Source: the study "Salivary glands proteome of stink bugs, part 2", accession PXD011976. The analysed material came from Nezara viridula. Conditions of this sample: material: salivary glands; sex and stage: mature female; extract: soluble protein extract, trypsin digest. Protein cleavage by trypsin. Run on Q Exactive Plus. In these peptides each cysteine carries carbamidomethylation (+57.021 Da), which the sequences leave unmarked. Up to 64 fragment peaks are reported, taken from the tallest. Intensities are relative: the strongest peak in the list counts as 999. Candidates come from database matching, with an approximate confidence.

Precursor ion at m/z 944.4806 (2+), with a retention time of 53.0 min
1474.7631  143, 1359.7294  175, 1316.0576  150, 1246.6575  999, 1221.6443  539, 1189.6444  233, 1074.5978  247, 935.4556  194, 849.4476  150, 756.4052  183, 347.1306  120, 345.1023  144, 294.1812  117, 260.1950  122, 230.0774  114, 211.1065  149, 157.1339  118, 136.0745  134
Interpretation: LANDDLGDSLDSVEALIK
Certainty: 0.90
Alternative assignments: none
Calculated monoisotopic mass: 1886.9473 Da
Error: -0.3 ppm
Intensity explained: 57%
Bonds covered: 6 of 17
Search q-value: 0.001
Protein: Spectrin alpha chain (NEZAVI_LOCUS11186, A0A9P0HHY6)
Location: 493-510
Protein's organism: Nezara viridula
Peptide ends: one end was not made by the enzyme
Matched peaks:
1474.7631  143 [y14], 1359.7294  175 [y13], 1316.0576  150 [n/a], 1246.6575  999 [y12], 1221.6443  539 [n/a], 1189.6444  233 [y11], 1074.5978  247 [y10], 935.4556  194 [n/a], 849.4476  150 [n/a], 756.4052  183 [n/a], 347.1306  120 [n/a], 345.1023  144 [int. NDD], 294.1812  117 [n/a], 260.1950  122 [y2], 230.0774  114 [int. ND], 211.1065  149 [n/a], 157.1339  118 [a2], 136.0745  134 [n/a]